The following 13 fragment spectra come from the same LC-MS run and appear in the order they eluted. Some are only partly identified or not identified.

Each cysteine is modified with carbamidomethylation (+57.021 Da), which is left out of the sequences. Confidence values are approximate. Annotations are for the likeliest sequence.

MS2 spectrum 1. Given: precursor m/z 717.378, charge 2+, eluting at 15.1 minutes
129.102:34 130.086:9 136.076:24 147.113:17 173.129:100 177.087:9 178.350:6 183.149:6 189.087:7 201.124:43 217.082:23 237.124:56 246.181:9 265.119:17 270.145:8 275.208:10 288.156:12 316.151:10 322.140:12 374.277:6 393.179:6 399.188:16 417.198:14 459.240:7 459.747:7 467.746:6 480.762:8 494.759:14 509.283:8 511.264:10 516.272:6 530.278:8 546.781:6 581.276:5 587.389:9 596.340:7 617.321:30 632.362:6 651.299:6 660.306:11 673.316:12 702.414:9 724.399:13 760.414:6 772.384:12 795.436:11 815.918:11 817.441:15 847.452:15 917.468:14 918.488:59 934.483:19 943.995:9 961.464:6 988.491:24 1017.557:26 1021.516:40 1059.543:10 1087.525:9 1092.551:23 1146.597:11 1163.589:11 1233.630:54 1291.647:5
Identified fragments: 173.129 a2, 918.488 y8, 1233.630 y11, 201.124 b2, 129.102 y1-18, 617.321 b6, 1017.557 y9, 217.082 int(SE), 147.113 y1, 399.188 b4-18, 817.441 y7, 417.198 b4, 288.156 b3, 1146.597 y10, 316.151 int(VSE), 246.181 y2, 130.086 y1-17, 587.389 y5, 702.414 y6, 509.283 y9^2, 270.145 b3-18, 459.747 y8^2, 189.087 int(SE-28), 516.272 b5
Peptide call: TVSEVTDDNKVVK
Reliability: confident
Formula: C60H104N16O24; Theoretical neutral mass: 1432.7409 Da; Bonds covered: 9 of 12; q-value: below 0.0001; Precursor neutral mass: 1432.741 Da
Apparently also in the isolation window: TYGAKPIEGAAASSSQEEVKK, charge 3, m/z 717.70; its peaks: 265.119 b2, 275.208 y2, 322.140 b3, 374.277 y3, 393.179 b4, 632.362 y5, 847.452 y7, 917.468 b9, 934.483 y8, 1021.516 y9, 1059.543 b11, 1092.551 y10, 1163.589 y11, 1291.647 y13

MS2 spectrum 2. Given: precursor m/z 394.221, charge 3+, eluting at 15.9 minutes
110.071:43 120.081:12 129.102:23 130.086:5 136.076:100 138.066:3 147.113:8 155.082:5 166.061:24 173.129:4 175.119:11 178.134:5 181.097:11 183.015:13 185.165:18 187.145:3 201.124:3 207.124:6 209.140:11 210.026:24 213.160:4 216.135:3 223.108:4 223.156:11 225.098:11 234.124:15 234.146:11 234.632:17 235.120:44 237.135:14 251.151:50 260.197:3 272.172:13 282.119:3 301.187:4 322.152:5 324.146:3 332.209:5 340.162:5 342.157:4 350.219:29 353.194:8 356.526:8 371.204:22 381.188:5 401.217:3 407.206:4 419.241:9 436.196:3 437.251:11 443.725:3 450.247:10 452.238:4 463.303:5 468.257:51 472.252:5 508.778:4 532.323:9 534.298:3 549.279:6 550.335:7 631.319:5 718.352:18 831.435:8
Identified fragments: 136.076 Imm-Y, 468.257 y4, 251.151 b2, 235.120 int(PH), 110.071 Imm-H, 350.219 b3, 129.102 y1-18, 371.204 y3, 718.352 y6, 185.165 int(VL-28), 234.632 y4^2, 237.135 int(HV), 209.140 int(HV-28), 234.146 y2, 223.156 a2, 437.251 int(HVLS), 225.098 int(HS), 450.247 y4-18, 532.323 b5-18, 353.194 y3-18, 356.526 y9^3, 147.113 y1, 831.435 y7, 550.335 b5, 207.124 int(PH-28), 463.303 b4, 332.209 b3-18, 322.152 int(PHS), 130.086 y1-17, 631.319 y5, 213.160 int(VL), 173.129 int(LS-28), 201.124 int(LS), 216.135 y2-18
Peptide call: LHVLSYPHSK
Reliability: confident
Formula: C55H85N15O14; Theoretical neutral mass: 1179.6400 Da; Bonds covered: 9 of 9; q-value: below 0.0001; Precursor neutral mass: 1179.641 Da

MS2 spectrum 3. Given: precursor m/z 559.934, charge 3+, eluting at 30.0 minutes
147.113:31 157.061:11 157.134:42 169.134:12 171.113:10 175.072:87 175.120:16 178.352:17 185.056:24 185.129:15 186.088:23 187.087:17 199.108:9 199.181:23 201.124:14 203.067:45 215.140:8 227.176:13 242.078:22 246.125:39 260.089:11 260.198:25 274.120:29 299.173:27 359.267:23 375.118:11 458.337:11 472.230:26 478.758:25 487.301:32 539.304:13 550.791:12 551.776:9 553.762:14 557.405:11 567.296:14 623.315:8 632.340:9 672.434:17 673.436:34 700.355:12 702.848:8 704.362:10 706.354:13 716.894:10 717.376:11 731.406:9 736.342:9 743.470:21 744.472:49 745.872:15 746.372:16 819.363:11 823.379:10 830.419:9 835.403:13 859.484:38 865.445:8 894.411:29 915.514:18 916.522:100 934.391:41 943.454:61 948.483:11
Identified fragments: 943.454 y8, 246.125 a2, 487.301 y4, 147.113 y1, 274.120 b2, 472.230 y8^2, 553.762 y9^2, 702.848 y12^2
Peptide call: SWANLYPEDDPSRK
Reliability: fairly confident
Formula: C74H108N20O25; Theoretical neutral mass: 1676.7794 Da; Bonds covered: 5 of 13; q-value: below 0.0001; Precursor neutral mass: 1676.780 Da

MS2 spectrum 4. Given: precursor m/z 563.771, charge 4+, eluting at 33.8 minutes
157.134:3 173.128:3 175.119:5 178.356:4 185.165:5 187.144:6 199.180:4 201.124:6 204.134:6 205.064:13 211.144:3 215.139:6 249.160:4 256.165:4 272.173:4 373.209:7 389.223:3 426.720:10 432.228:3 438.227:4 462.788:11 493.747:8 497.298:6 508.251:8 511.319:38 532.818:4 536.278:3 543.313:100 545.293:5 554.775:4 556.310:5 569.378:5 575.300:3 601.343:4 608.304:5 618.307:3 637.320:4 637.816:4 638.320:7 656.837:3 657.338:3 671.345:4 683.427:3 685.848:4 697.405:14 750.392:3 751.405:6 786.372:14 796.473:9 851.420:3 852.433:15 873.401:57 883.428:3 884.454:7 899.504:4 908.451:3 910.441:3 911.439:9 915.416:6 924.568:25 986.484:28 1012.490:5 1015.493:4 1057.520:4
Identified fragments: 852.433 y7, 426.720 y7^2, 508.251 y8^2, 175.119 y1, 608.304 y10^2, 1015.493 y8, 438.227 y11^3, 249.160 a2, 657.338 y11^2 isotope, 656.837 y11^2
Peptide call: YLDNTFEGPSLYPEDHAKR
Reliability: fairly confident
Formula: C101H146N26O33; Theoretical neutral mass: 2251.0546 Da; Bonds covered: 5 of 18; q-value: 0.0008; Precursor neutral mass: 2251.055 Da

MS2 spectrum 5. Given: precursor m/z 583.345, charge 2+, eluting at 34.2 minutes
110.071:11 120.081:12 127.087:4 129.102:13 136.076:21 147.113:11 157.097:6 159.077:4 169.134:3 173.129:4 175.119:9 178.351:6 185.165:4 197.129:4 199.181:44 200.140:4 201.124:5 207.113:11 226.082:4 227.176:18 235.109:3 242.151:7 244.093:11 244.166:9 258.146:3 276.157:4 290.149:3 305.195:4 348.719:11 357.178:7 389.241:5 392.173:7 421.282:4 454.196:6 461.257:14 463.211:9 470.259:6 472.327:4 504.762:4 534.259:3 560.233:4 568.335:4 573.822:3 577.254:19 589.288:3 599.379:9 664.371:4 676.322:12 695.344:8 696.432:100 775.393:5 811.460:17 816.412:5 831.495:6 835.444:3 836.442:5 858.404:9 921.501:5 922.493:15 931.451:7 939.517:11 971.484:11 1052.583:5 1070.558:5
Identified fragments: 696.432 y6, 199.181 a2, 227.176 b2, 811.460 y7, 922.493 y8-17, 461.257 y8-18^2, 129.102 y1-18, 348.719 y6^2, 147.113 y1, 244.093 int(QD), 939.517 y8, 599.379 y5, 242.151 int(LQ), 357.178 int(LQD), 470.259 b4, 389.241 y3, 921.501 y8-18, 421.282 int(PPLI), 276.157 y2, 664.371 b6, 258.146 y2-18
Peptide call: ILQDPPLIEK
Reliability: confident
Formula: C54H92N12O16; Theoretical neutral mass: 1164.6754 Da; Bonds covered: 8 of 9; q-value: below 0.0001; Precursor neutral mass: 1164.675 Da
Apparently also in the isolation window: VTDEHIYLVVNAGCR, charge 3, m/z 582.63; its peaks: 175.119 y1, 201.124 b2, 392.173 y3, 463.211 y4, 577.254 y5, 676.322 y6, 775.393 y7, 858.404 b7, 971.484 b8, 1070.558 b9

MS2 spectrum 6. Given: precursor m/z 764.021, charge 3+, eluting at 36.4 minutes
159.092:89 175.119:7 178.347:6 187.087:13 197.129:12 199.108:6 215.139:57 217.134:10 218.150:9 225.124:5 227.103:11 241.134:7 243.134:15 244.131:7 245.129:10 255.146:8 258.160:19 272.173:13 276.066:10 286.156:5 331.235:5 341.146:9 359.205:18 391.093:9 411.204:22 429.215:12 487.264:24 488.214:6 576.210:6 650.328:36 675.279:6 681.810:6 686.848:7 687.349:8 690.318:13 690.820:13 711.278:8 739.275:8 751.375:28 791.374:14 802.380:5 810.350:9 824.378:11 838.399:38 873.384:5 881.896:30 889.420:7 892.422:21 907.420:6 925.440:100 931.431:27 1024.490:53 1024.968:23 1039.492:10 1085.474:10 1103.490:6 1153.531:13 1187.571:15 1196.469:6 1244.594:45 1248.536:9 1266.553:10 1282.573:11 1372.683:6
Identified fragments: 925.440 y8, 159.092 Imm-W, 215.139 a2, 1244.594 y11, 650.328 y5, 881.896 y15^2, 751.375 y6, 931.431 y16^2, 487.264 y4, 411.204 b3-18, 258.160 int(WV-28), 359.205 y3, 243.134 b2, 1187.571 y10, 272.173 y2, 429.215 b3, 824.378 y14^2, 1085.474 b9-18, 276.066 int(DC), 1266.553 b10, 1248.536 b10-18, 391.093 int(DCD), 687.349 y12^2 isotope, 255.146 y2-17, 686.848 y12^2, 244.131 int(DK), 175.119 y1, 1372.683 y12, 1103.490 b9, 225.124 b2-18, 873.384 y15-17^2, 286.156 int(WV)
Peptide call: ELWVDCDKGYVSSTYQSPR
Reliability: confident
Formula: C100H148N26O34S; Theoretical neutral mass: 2289.0372 Da; Bonds covered: 15 of 18; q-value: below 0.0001; Precursor neutral mass: 2289.041 Da
Apparently also in the isolation window: FPENFTGCQDLAK, charge 2, m/z 763.85; its peaks: 218.150 y2, 245.129 b2, 331.235 y3, 488.214 b4, 791.374 y7, 892.422 y8, 1039.492 y9, 1153.531 y10, 1196.469 b10, 1282.573 y11

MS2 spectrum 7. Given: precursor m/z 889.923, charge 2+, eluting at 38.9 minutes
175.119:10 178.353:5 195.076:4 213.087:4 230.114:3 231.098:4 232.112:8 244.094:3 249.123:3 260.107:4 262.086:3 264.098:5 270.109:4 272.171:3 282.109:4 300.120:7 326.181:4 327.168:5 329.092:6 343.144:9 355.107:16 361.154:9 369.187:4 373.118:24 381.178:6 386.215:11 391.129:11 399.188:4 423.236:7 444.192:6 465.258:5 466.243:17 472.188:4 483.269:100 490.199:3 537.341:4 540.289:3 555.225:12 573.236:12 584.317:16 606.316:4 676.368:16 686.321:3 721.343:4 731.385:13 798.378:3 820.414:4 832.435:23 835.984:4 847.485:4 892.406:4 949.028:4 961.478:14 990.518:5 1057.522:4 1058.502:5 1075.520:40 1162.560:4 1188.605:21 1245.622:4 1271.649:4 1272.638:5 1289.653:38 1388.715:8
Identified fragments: 483.269 y5, 1075.520 y10, 1289.653 y12, 373.118 b3-18, 832.435 y8, 1188.605 y11, 466.243 y5-17, 584.317 y6, 961.478 y9, 731.385 y7, 573.236 b5-18, 391.129 b3, 386.215 y4, 175.119 y1, 343.144 int(TCV-18), 361.154 int(TCV), 1388.715 y13, 232.112 int(CV-28), 1058.502 y10-17, 213.087 b2-18, 260.107 int(CV), 472.188 b4-18, 1271.649 y12-18, 231.098 b2, 369.187 y4-17, 249.123 int(TF), 262.086 int(TC), 686.321 b6-18, 244.094 int(NE), 490.199 b4
Peptide call: ETCVTLNETFTPPGGR
Reliability: confident
Formula: C75H119N21O27S; Theoretical neutral mass: 1777.8305 Da; Bonds covered: 12 of 15; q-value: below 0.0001; Precursor neutral mass: 1777.831 Da

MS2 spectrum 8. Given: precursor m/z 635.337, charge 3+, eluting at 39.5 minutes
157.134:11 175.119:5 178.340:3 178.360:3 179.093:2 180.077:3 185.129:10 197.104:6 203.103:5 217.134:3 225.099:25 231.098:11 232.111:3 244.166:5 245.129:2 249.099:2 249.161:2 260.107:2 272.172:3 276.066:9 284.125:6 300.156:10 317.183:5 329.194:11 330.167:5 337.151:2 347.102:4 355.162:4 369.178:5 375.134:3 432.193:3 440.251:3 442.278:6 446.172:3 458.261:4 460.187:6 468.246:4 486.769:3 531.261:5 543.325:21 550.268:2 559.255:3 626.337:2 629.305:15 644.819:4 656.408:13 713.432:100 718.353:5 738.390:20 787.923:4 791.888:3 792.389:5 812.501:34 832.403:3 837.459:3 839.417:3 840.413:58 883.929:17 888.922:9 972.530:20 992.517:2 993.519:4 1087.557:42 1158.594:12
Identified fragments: 738.390 y13^2, 231.098 b2, 330.167 b3, 203.103 a2, 787.923 y14^2, 837.459 y15^2
Peptide call: TEVVPTCGRPLGLTFEK
Reliability: tentative
Precursor neutral mass: 1902.989 Da

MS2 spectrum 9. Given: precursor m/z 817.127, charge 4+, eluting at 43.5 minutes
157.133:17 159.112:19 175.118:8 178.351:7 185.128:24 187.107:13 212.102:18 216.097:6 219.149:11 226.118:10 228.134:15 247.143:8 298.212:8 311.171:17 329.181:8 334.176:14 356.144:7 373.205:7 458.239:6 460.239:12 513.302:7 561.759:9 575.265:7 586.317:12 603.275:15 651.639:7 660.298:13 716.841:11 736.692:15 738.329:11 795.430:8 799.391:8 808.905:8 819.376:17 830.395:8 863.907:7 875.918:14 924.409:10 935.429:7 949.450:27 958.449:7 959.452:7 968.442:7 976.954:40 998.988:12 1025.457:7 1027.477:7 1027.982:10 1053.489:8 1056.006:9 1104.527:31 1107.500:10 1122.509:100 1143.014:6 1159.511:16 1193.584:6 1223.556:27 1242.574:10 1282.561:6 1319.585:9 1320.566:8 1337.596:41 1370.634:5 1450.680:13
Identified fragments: 976.954 y16^2, 159.112 a2, 334.176 b3, 187.107 b2, 1242.574 y10, 1027.982 y17^2 isotope, 1107.500 y18^2, 830.395 y7, 175.118 y1, 799.391 y13^2, 959.452 y8 isotope, 356.144 int(PEE), 1027.477 y17^2, 958.449 y8, 651.639 y16^3, 968.442 y16-17^2, 863.907 y14^2, 1143.014 y19^2, 1370.634 y11
Peptide call: SVFVGNVDYACTPEEVQQHFQTCGTVHR
Reliability: fairly confident
Formula: C140H209N41O46S2; Theoretical neutral mass: 3264.4717 Da; Bonds covered: 13 of 27; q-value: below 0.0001; Precursor neutral mass: 3264.479 Da

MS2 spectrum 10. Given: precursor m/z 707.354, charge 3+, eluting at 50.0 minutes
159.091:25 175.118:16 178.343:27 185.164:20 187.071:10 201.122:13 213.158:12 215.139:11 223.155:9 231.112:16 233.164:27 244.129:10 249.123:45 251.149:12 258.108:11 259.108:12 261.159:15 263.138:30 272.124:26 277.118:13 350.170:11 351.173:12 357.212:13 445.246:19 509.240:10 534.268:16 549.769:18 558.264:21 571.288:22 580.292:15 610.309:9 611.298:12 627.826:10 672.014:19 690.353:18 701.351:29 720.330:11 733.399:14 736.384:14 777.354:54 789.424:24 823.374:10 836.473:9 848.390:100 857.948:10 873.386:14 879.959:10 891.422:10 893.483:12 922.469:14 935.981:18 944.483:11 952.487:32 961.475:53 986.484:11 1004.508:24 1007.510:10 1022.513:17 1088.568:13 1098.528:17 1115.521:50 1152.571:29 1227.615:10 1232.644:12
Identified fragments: 848.390 y9, 777.354 y8, 961.475 y10, 249.123 a2, 701.351 precursor-18^3, 233.164 int(FL-28), 159.091 Imm-W, 1004.508 b8-18, 571.288 b9-18^2, 549.769 y11^2, 1022.513 b8, 1098.528 y11, 534.268 y5, 261.159 int(FL), 580.292 b9^2, 922.469 y17^2, 736.384 y14^2, 277.118 b2, 251.149 int(LH), 259.108 b2-18, 720.330 y7, 244.129 int(DK), 891.422 b7-18, 187.071 int(GE), 627.826 b10-18^2, 857.948 y16^2, 223.155 int(LH-28)
Peptide call: EFEDKFLLHLAGGEGSGWK
Reliability: confident
Formula: C98H142N24O29; Theoretical neutral mass: 2119.0375 Da; Bonds covered: 9 of 18; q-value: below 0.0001; Precursor neutral mass: 2119.040 Da

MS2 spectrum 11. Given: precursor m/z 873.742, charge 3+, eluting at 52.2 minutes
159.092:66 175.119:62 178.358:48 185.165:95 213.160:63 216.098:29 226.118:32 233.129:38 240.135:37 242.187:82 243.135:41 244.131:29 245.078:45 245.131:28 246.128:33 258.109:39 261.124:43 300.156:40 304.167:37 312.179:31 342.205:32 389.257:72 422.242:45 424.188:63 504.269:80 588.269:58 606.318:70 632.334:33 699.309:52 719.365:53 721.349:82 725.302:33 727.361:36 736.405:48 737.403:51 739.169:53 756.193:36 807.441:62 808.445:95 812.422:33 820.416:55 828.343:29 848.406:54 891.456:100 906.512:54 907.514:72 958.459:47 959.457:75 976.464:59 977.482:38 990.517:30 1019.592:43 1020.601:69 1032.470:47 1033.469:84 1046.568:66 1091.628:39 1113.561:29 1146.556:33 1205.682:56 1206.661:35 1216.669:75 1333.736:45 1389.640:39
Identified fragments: 242.187 b2, 504.269 y4, 389.257 b3, 159.092 Imm-W, 976.464 y8, 848.406 y7, 719.365 y6, 958.459 y8-18, 243.135 y2-18, 632.334 y5, 1113.561 b8
Peptide call: LKFPYYWDEQCIQESQKDEL
Reliability: fairly confident
Formula: C119H171N27O38S; Theoretical neutral mass: 2618.1999 Da; Bonds covered: 8 of 19; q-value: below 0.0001; Precursor neutral mass: 2618.204 Da

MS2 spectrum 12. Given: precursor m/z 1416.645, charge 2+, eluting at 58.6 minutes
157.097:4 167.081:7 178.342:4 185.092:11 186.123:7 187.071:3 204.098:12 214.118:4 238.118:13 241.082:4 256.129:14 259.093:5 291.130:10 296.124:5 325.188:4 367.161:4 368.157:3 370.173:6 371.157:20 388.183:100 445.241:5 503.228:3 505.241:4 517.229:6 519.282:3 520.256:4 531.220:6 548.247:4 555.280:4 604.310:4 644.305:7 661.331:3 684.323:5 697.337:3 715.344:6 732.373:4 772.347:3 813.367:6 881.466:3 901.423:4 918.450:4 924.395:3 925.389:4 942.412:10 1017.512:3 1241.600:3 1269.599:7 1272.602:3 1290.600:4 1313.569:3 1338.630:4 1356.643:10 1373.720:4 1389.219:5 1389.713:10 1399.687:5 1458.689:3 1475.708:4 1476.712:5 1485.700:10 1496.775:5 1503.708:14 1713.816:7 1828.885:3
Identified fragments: 388.183 y4, 371.157 y4-17, 256.129 int(PSA), 1503.708 b14, 238.118 int(PSA-18), 204.098 y2, 185.092 int(PS), 291.130 y3, 1356.643 b13, 1485.700 b14-18, 1269.599 b12, 644.305 b7-17, 1713.816 b16, 186.123 a2, 167.081 int(PS-18), 370.173 y4-18, 715.344 b8-17, 517.229 y5, 531.220 b6-17, 259.093 int(EE), 1476.712 a14 isotope, 445.241 int(SFPI), 684.323 int(PINTEE), 918.450 b9, 214.118 b2, 157.097 int(VG), 1475.708 a14, 325.188 int(PIN), 555.280 int(PINTE), 548.247 b6, 1338.630 b13-18, 732.373 b8, 241.082 int(EE-18), 901.423 b9-17, 1241.600 a12, 661.331 b7, 368.157 b5-17, 1017.512 b10, 187.071 y2-17
Peptide call: NVGGGYLAWVDHSFPINTEEEEPSAN
Reliability: confident
Formula: C125H178N32O44; Theoretical neutral mass: 2831.2675 Da; Bonds covered: 14 of 25; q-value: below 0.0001; Precursor neutral mass: 2831.275 Da

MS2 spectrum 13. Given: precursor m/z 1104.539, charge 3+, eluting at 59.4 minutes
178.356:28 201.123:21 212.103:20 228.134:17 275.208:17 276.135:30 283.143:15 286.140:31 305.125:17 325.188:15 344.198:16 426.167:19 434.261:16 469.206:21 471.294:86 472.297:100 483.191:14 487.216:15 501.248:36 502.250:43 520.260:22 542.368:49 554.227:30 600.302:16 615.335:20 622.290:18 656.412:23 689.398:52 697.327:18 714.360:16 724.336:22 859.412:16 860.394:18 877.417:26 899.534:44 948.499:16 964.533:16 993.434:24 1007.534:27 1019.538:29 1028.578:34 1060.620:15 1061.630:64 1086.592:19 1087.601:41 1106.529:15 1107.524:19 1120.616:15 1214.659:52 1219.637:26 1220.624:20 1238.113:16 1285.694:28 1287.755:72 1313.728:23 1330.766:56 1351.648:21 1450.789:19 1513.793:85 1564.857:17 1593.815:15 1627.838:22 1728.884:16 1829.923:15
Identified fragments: 1513.793 y14, 1214.659 y11, 542.368 y5, 899.534 y9, 1028.578 y10, 286.140 int(DIG), 276.135 b3, 554.227 b5, 1285.694 y12, 656.412 y6, 724.336 b7, 1627.838 y15, 1351.648 b14, 426.167 int(FYD), 228.134 int(GIG), 275.208 y2, 1238.113 y24^2, 1728.884 y16, 283.143 int(NPA), 1829.923 y17, 483.191 int(GFYD)
Peptide call: AGFYDIGIGAGLESMTTNPMAWEGSVNPAVKK
Reliability: confident
Formula: C147H227N37O46S2; Theoretical neutral mass: 3310.6002 Da; Bonds covered: 16 of 31; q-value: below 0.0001; Precursor neutral mass: 3310.595 Da

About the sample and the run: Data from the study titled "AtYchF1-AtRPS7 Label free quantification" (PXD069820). The sample was sourced from Arabidopsis thaliana. Label-free proteomics of Arabidopsis seedlings overexpressing AtYchF1 or AtRPS7 in their respective knockdown mutant backgrounds. Lines expressing interaction-deficient mutant forms are included to assess the functional significance of the YchF1–RPS7 interaction, with Columbia wild type as a control. The sample: material: whole seedlings; time: 11 days old. Digested with trypsin. MS/MS on Orbitrap Fusion Lumos, fragmentation by HCD.